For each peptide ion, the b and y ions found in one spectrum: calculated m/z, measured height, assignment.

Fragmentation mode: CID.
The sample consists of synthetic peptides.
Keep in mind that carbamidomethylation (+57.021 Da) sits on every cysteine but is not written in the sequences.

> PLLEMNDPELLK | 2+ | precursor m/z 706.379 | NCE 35
BEGIN PEAKS
(211.144,900) b2
(260.197,400) y2
(324.228,1100) b3
(373.281,500) y3
(453.271,1899) b4
(502.324,100) y4
(584.311,1000) b5
(599.376,9999) y5
(601.310,600) y10²⁺
(657.852,300) y11²⁺
(698.354,400) b6
(714.403,600) y6
(813.381,6801) b7
(828.446,3300) y7
(959.487,4899) y8
(1039.476,800) b9
(1088.529,4499) y9
(1152.561,900) b10
(1201.613,5800) y10
(1265.645,900) b11
(1314.697,500) y11
END PEAKS

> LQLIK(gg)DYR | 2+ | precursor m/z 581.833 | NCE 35
BEGIN PEAKS
(175.119,700) y1
(242.150,4399) b2
(338.182,7201) y2
(355.234,4399) b3
(404.719,100) y5²⁺
(453.209,2199) y3
(461.261,2099) y6²⁺
(468.318,1999) b4
(494.777,200) b7²⁺
(525.291,1700) y7²⁺
(695.347,5297) y4
(710.456,1700) b5
(808.431,5097) y5
(825.483,4799) b6
(921.515,9999) y6
(988.546,700) b7
END PEAKS

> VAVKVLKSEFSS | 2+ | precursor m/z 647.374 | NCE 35
BEGIN PEAKS
(193.082,200) y2
(270.181,1000) b3
(340.150,800) y3
(369.765,100) b7²⁺
(398.276,1700) b4
(399.206,400) y7²⁺
(413.281,100) b8²⁺
(448.740,100) y8²⁺
(469.193,700) y4
(477.803,500) b9²⁺
(497.345,3999) b5
(512.787,3100) y9²⁺
(551.337,2500) b10²⁺
(556.225,1100) y5
(562.322,5600) y10²⁺
(594.853,3200) b11²⁺
(597.840,2700) y11²⁺
(610.429,9999) b6
(684.320,4599) y6
(738.524,1800) b7
(797.404,7699) y7
(825.556,1000) b8
(896.472,8398) y8
(954.598,1700) b9
(1024.567,3401) y9
(1101.667,1300) b10
(1123.636,700) y10
END PEAKS

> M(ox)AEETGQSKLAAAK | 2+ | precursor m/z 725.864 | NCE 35
BEGIN PEAKS
(218.150,666) y2
(219.080,666) b2
(289.187,1999) y3
(348.122,2888) b3
(360.224,2666) y4
(437.261,666) y9²⁺
(473.308,2221) y5
(477.165,1777) b4
(487.785,1111) y10²⁺
(489.713,444) b9²⁺
(546.255,444) b10²⁺
(552.306,1777) y11²⁺
(578.213,1333) b5
(581.774,666) b11²⁺
(601.403,889) y6
(617.293,6220) b12²⁺
(635.234,1333) b6
(652.346,3110) y13²⁺
(688.435,4665) y7
(763.293,1111) b7
(816.494,1555) y8
(850.325,666) b8
(873.515,8442) y9
(974.563,9999) y10
(978.420,1555) b9
(1091.504,2444) b10
(1103.605,6664) y11
(1162.541,2666) b11
(1232.648,2666) y12
(1233.578,3999) b12
(1303.685,666) y13
(1304.615,3776) b13
END PEAKS

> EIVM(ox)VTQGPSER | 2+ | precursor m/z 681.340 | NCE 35
BEGIN PEAKS
(243.134,300) b2
(304.162,400) y2
(342.202,300) b3
(391.194,300) y3
(488.246,2800) y4
(489.238,1200) b4
(510.743,1700) y9²⁺
(545.268,9999) y5
(560.277,5097) y10²⁺
(588.306,2099) b5
(673.326,3100) y6
(689.354,200) b6
(774.374,7499) y7
(817.412,2600) b7
(873.442,3300) y8
(874.434,1899) b8
(1020.478,2400) y9
(1058.519,400) b10
(1119.546,600) y10
(1187.561,400) b11
END PEAKS

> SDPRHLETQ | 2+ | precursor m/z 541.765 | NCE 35
BEGIN PEAKS
(248.124,500) y2
(377.167,100) y3
(418.206,200) b7²⁺
(440.735,9999) y7²⁺
(456.220,200) b4
(468.730,1000) b8²⁺
(490.251,200) y4
(498.249,400) y8²⁺
(627.310,200) y5
(706.363,400) b6
(835.406,600) b7
(880.464,200) y7
(936.453,900) b8
END PEAKS

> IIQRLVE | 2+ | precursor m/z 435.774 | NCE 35
BEGIN PEAKS
(148.060,2683) y1
(227.175,2927) b2
(247.129,1463) y2
(312.713,488) b5²⁺
(322.690,1219) y5²⁺
(355.234,1219) b3
(360.213,244) y3
(362.247,6098) b6²⁺
(379.232,7558) y6²⁺
(511.335,488) b4
(516.314,1219) y4
(624.419,2439) b5
(644.373,9999) y5
(723.488,7802) b6
(757.457,1463) y6
END PEAKS

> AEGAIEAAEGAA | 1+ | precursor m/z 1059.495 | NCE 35
BEGIN PEAKS
(442.230,200) b5
(571.272,300) b6
(618.273,300) y7
(642.309,1200) b7
(713.346,1600) b8
(842.389,3000) b9
(899.411,2400) b10
(970.448,9999) b11
END PEAKS

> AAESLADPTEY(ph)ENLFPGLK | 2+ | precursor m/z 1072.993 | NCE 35
BEGIN PEAKS
(414.271,4899) y4
(472.240,800) b5
(543.277,2500) b6
(561.340,4099) y5
(580.773,500) y9²⁺
(645.294,400) y10²⁺
(658.304,1999) b7
(674.424,800) y6
(695.818,300) y11²⁺
(744.345,900) y12²⁺
(788.466,700) y7
(801.858,300) y13²⁺
(837.377,600) y14²⁺
(856.405,1000) b9
(893.919,900) y15²⁺
(917.509,1400) y8
(937.435,2600) y16²⁺
(985.447,1899) b10
(1001.956,1600) y17²⁺
(1037.474,1300) y18²⁺
(1160.539,1800) y9
(1228.477,500) b11
(1289.581,700) y10
(1357.520,600) b12
(1390.629,1000) y11
(1471.562,600) b13
(1487.682,9999) y12
(1584.646,3701) b14
(1602.709,4299) y13
(1673.746,2099) y14
(1731.715,4199) b15
(1786.830,100) y15
(1873.862,400) y16
(1998.873,400) b18
END PEAKS